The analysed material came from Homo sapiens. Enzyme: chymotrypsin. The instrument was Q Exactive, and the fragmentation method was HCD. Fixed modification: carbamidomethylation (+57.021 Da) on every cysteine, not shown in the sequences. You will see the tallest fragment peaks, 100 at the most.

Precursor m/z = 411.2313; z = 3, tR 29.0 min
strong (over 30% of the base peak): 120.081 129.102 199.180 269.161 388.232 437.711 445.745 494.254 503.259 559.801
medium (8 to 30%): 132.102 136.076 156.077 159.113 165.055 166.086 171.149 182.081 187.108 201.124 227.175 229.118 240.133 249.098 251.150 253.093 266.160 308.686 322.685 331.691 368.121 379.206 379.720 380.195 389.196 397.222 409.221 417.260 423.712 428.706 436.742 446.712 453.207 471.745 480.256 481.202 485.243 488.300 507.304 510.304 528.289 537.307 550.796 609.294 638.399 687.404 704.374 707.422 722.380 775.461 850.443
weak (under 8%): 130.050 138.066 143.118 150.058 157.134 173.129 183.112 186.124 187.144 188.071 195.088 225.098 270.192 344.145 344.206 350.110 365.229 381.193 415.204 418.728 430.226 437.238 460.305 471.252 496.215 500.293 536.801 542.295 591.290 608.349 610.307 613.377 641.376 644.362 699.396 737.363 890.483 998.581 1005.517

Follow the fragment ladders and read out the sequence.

The uncharged mass of the precursor at m/z 411.2313 (3+) is 1230.672 Da.

y ladder from the C-terminus, baseline water + proton = 19.018:
y1 132.102: +113.084 = L/I
y2 269.161: +137.059 = H
y3 397.222: +128.061 = Q
y4 510.304: +113.082 = L/I
y5 638.399: +128.095 = K
y6 775.461: +137.062 = H
y7 890.483: +115.022 = D
y8 1005.517: +115.034 = D
End of the y ladder to MH+: 226.16 = maybe L/I + L/I

With a proton (1.007) as the starting point, the b ladder from the N-terminus reads:
b2 227.175: +226.168 = maybe L/I + L/I
b? 722.380: +495.205 = residues not identified by this step

The steps fix [226.168 Da]DDHKLQHL, where a mass stands for residues that they leave open. I and L are not distinguished.

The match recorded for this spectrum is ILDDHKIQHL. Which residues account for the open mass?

The gap of 226.168 is IL, calculated 226.168.
Its calculated mass is 1230.672 Da, and the precursor gives 1230.672.

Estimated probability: 0.99
Annotation: {"559.801": "y9++", "503.259": "y8++", "494.254": "y8-H2O++", "388.232": "y6++", "199.180": "a2", "269.161": "y2", "445.745": "y7++", "638.399": "y5", "550.796": "b9++", "380.195": "y3-NH3", "132.102": "y1", "510.304": "y4", "507.304": "HKIQ internal", "379.206": "y3-H2O", "227.175": "b2", "368.121": "DDH internal", "722.380": "b6", "201.124": "LD-CO internal", "253.093": "DH internal", "251.150": "y2-H2O", "397.222": "y3", "481.202": "LDDH internal", "229.118": "LD internal", "266.160": "HK internal", "379.720": "y6-NH3++", "775.461": "y6", "436.742": "y7-H2O++", "704.374": "b6-H2O", "225.098": "DH-CO internal", "496.215": "DDHK internal", "1005.517": "y8", "344.145": "LDD internal", "890.483": "y7"}